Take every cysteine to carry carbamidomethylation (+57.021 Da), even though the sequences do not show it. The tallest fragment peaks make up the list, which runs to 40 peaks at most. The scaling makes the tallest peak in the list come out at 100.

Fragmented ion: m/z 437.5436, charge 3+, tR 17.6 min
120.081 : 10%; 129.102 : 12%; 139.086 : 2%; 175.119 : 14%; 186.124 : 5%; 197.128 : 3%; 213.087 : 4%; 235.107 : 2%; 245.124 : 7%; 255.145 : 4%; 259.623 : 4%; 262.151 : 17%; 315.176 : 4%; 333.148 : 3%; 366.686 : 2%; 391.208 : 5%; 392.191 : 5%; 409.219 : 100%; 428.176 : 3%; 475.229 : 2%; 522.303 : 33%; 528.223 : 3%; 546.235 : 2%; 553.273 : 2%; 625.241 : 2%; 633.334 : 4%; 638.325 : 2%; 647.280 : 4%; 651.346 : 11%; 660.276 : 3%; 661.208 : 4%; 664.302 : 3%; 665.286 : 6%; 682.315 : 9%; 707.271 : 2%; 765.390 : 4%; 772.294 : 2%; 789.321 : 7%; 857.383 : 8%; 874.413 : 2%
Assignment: GKCP(+15.99)SNEIFSR (70%)
Neutral mass: 1309.609 Da
Fragment matches: imm. F 120.081, y1 175.119, b2 186.124, internal FS 235.107, y2-NH3 245.124, y2 262.151, y3-H2O 391.208, y3-NH3 392.191, y3 409.219, y4 522.303, b5-H2O 528.223, b5 546.235, y5-H2O 633.334, y5 651.346, b6 660.276, y6 765.390, b7-NH3 772.294, b7 789.321

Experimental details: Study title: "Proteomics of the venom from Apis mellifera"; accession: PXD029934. The sample was obtained from Apis mellifera. Proteo-transcriptomic and comparative genomic study of the origin of bee venom genes across hymenopteran genomes. This dataset holds a single shotgun proteomics run of crude honeybee venom used to validate transcriptome-predicted venom proteins. The sample: material: crude venom. Protease used: trypsin. The instrument was Q Exactive HF-X.